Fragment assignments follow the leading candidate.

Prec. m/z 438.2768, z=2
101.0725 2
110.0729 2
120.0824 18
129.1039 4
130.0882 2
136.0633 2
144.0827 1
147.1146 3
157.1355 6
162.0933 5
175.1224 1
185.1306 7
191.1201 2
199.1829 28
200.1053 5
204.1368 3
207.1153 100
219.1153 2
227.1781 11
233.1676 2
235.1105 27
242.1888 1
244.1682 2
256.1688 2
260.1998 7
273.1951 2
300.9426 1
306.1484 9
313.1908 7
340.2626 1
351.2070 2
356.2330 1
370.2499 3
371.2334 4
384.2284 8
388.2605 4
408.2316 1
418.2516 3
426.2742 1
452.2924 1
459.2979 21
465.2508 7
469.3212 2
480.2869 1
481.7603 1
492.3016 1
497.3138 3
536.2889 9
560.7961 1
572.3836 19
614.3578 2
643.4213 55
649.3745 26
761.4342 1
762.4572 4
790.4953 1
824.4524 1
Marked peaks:
120.0824,Imm-F
129.1039,y(1)-H2O
130.0882,y(1)-NH3
147.1146,y(1)
199.1829,a(2)
204.1368,y(2)
227.1781,b(2)
340.2626,b(3)
351.2070,y(3)
408.2316,y(4)
465.2508,y(5)
536.2889,y(6)
649.3745,y(7)
762.4572,y(8)
Candidates, best first: {"IILAGGFGK": "very high"}
PTMs: none; Precursor mass error: +13.0 ppm; Share of listed intensity explained: 26%; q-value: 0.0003
Probable co-eluting peptide: SFAIAQLK/2 at m/z 439.27, with b(2) 235.1105, y(2) 260.1998, b(3) 306.1484, y(3) 388.2605, y(4) 459.2979, y(5) 572.3836, y(6) 643.4213, y(7) 790.4953

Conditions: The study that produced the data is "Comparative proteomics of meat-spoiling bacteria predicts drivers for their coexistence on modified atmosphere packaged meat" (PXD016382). Sample details: material: bacterial cells; medium: meat simulation medium; time: exponential growth phase. Proteins were proteolysed with trypsin. The measurements used Q Exactive HF-X as the mass spectrometer and HCD for fragmentation.